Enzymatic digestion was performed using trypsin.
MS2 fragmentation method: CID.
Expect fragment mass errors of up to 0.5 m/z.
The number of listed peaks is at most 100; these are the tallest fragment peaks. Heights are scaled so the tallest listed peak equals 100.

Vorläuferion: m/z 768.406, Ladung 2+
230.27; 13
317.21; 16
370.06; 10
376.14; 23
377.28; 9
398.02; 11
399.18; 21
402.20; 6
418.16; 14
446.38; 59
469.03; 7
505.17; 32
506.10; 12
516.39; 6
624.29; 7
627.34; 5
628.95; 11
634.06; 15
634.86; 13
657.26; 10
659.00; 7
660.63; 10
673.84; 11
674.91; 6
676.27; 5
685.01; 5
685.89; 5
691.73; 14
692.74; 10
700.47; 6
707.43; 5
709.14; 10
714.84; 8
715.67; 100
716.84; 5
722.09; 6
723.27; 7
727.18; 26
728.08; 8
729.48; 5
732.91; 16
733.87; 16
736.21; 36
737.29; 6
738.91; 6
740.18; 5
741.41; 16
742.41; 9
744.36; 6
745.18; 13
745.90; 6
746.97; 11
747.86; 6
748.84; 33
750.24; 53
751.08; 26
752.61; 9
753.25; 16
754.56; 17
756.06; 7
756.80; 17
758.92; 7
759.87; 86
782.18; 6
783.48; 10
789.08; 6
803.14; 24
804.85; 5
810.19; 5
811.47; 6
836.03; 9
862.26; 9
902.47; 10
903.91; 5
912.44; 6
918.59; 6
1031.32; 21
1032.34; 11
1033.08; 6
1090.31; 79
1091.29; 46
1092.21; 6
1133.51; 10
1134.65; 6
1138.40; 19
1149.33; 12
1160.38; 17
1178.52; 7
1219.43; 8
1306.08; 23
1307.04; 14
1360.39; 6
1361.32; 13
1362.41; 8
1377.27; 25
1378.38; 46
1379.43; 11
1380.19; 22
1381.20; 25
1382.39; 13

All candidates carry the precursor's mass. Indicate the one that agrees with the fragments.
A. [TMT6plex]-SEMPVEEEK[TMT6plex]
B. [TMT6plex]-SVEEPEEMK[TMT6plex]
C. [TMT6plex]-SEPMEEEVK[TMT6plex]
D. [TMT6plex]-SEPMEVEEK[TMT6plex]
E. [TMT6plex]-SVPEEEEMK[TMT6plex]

The answer is D.

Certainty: 99%
Peaks accounted for: b1 (317.21), y1 (376.14), a2 (418.16), b2 (446.38), y2 (505.17), y2 13C (506.10), y3 (634.06), b5 (803.14), y5 (862.26), b6 (902.47), b7 (1031.32), b7 13C (1032.34), y7 (1090.31), y7 13C (1091.29), b8 (1160.38), y8 (1219.43)